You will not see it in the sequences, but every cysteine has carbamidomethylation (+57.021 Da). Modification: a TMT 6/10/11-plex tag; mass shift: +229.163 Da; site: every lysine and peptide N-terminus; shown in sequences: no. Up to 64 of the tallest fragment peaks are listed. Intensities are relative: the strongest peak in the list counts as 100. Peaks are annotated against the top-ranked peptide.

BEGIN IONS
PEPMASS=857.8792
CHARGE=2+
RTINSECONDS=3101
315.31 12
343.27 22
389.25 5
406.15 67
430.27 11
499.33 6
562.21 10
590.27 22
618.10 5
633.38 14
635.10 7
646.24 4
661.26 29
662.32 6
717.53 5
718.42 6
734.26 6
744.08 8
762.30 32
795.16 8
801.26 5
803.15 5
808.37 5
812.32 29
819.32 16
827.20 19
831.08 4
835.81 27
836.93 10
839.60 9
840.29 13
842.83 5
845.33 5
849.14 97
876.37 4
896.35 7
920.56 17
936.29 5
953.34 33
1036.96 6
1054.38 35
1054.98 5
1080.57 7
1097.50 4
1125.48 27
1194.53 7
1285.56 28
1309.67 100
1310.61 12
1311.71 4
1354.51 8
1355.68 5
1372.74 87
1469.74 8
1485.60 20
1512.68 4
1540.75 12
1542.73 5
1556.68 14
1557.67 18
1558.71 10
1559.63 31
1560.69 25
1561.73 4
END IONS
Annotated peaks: 406.15 (y3) | 635.10 (y5) | 795.16 (y6) | 896.35 (y7) | 953.34 (y8) | 1054.38 (y9) | 1125.48 (y10) | 1285.56 (y11) | 1372.74 (y12) | 343.27 (b1) | 430.27 (b2) | 590.27 (b3) | 661.26 (b4) | 762.30 (b5) | 819.32 (b6) | 920.56 (b7) | 1080.57 (b8) | 1194.53 (b9) | 1309.67 (b10) | 1469.74 (b11) | 1540.75 (b12) | 618.10 (y5-NH3) | 936.29 (y8-NH3) | 1354.51 (y12-H2O) | 801.26 (b6-H2O) | 315.31 (a1) | 562.21 (a3) | 633.38 (a4) | 734.26 (a5) | 1512.68 (a12) | 849.14 (precursor-H2O²⁺) | 662.32 (b4+i) | 1310.61 (b10+i) | 1355.68 (y12-H2O+i)
Top candidate: LSCATGTCNDCAR, 99%
PTMs: only the fixed ones | Monoisotopic mass: 1713.7436 Da | Precursor mass error: +0.2 ppm | Cleavages seen: 12 of 12 | Precursor neutral mass: 1713.744 Da

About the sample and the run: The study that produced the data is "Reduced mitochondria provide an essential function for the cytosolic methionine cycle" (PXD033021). organism=Paratrimastix pyriformis. Sample conditions: material: cells; tmt channels: differential centrifugation subcellular fractions (LOPIT). Protease used: trypsin. Recorded with CID fragmentation (instrument: Orbitrap Fusion). Fragment tolerance: 0.5 m/z.